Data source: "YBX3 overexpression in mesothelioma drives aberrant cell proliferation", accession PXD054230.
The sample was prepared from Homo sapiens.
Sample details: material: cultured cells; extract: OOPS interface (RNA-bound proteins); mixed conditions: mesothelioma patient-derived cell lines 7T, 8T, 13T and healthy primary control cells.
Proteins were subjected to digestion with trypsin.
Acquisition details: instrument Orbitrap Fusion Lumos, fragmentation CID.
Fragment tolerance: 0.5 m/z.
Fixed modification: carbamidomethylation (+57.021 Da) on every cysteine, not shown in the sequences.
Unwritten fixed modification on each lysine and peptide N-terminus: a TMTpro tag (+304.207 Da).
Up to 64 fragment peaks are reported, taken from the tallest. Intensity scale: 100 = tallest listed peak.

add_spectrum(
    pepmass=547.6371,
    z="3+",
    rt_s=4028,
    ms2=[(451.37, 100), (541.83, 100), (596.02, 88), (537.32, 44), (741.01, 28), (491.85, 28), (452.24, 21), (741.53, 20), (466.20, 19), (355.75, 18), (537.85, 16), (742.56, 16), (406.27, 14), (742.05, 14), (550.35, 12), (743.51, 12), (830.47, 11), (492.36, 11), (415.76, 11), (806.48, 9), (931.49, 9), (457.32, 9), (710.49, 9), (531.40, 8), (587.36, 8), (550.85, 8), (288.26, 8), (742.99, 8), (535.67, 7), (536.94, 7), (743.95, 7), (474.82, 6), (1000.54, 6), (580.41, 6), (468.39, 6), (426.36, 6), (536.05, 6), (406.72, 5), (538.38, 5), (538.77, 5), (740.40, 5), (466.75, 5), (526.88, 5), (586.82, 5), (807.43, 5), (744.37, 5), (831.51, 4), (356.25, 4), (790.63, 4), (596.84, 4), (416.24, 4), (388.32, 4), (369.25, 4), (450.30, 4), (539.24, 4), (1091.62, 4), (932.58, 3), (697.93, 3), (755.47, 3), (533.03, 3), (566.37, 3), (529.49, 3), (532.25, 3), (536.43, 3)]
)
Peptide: YSFGATCVK (confidence 98%)
Modified residues: only the fixed ones
Chemical formula: C62[13C]14H119N13[15N]4O20S
Theoretical neutral mass: 1639.8889 Da
Explained intensity: 59%
Source protein: Epidermal growth factor receptor (EGFR, P00533)
Protein positions: 285-293
Taxon: Homo sapiens
Annotation:
mz,ion
451.37,y1
541.83,precursor-18^3+
596.02,b8^2+
537.32,b2-18 or b7-18^2+
452.24,y1 isotope
466.20,b6^2+
355.75,y3^2+
406.27,y4^2+
550.35,y2
830.47,b5
415.76,b5^2+
931.49,b6
457.32,b6-18^2+
710.49,y3
468.39,b1
831.51,b5 isotope
1091.62,b7
932.58,b6 isotope